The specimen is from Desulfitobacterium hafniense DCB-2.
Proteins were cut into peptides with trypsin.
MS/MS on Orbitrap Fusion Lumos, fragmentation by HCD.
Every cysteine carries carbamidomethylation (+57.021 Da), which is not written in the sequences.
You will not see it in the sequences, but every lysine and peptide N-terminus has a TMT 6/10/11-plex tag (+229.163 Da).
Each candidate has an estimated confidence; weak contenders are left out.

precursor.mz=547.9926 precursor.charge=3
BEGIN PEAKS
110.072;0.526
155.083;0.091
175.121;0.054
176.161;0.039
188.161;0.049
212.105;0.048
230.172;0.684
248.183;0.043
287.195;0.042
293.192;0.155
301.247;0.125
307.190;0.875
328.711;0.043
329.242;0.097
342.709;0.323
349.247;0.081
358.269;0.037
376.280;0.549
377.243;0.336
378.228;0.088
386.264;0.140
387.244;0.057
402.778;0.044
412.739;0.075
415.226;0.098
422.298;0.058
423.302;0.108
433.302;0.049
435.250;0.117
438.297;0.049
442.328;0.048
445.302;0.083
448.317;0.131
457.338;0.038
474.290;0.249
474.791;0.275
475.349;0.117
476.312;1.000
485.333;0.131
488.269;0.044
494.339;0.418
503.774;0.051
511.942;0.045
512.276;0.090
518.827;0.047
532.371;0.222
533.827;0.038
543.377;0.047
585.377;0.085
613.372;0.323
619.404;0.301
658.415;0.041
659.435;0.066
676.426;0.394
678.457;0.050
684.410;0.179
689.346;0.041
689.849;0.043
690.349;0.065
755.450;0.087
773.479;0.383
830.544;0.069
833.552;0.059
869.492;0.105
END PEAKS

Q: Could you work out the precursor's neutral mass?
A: 1640.956 Da. Working: subtract the proton mass 1.00728 from the m/z, then multiply by 3.

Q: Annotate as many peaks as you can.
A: 110.072 -> imm(H), 155.083 -> int. PG, 212.105 -> int. NP, 230.172 -> intact tag, 307.190 -> b3^2, 342.709 -> b4^2, 349.247 -> a1, 358.269 -> y1-H2O, 376.280 -> y1, 377.243 -> b1, 378.228 -> b5^2, 387.244 -> y6^2, 435.250 -> b6^2, 448.317 -> a2, 457.338 -> y2-H2O, 475.349 -> y2, 476.312 -> b2, 503.774 -> b8-NH3^2, 532.371 -> y3, 585.377 -> a3, 613.372 -> b3, 619.404 -> y4, 658.415 -> y5-H2O, 676.426 -> y5, 684.410 -> b4, 755.450 -> b5, 773.479 -> y6, 869.492 -> b6

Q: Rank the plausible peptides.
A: FVHAANPGSGVK
How sure: almost certain

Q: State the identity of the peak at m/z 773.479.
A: What appears at m/z 773.479 is y6, namely the last 6 residues (PGSGVK), charge 1+.